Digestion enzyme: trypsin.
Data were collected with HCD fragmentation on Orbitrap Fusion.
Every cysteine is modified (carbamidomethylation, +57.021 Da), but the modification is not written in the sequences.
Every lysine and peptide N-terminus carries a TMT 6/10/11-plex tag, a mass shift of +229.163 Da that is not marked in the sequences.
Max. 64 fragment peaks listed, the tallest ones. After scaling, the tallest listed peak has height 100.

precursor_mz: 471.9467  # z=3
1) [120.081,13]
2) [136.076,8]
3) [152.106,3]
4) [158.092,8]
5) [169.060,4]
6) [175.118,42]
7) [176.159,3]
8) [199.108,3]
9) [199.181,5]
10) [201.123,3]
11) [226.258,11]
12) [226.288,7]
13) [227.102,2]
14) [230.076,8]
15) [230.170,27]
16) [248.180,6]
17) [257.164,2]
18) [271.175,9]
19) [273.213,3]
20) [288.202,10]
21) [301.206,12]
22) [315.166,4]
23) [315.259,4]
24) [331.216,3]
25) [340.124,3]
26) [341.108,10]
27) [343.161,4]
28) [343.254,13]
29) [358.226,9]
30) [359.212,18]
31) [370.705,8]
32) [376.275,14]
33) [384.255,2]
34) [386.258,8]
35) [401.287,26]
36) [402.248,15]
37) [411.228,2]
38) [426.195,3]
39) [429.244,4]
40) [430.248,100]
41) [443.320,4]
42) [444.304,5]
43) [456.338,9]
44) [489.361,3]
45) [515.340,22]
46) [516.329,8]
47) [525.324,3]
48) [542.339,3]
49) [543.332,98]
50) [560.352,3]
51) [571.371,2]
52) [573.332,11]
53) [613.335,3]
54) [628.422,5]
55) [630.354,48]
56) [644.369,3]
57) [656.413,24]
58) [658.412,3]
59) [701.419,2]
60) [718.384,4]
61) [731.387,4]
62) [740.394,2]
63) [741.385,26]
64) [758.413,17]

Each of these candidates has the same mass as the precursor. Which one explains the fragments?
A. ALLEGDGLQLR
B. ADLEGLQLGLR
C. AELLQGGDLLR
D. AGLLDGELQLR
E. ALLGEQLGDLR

AELLQGGDLLR, choice C. Counting the matched b and y ions gives 5 for A, 3 for B, 10 for C, 4 for D and 4 for E.

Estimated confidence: almost certain, 99%
Labelled peaks:
mz,ion
158.092,y1-NH3
175.118,y1
230.076,int GGD
230.170,cleaved tag
271.175,y2-NH3
273.213,a1
288.202,y2
301.206,b1
343.161,int GGDL
370.705,y7-H2O(2+)
384.255,y3-NH3
401.287,y3
430.248,b2
515.340,a3
525.324,b3-H2O
543.332,b3
573.332,y5
628.422,a4
630.354,y6
656.413,b4
741.385,y7-NH3
758.413,y7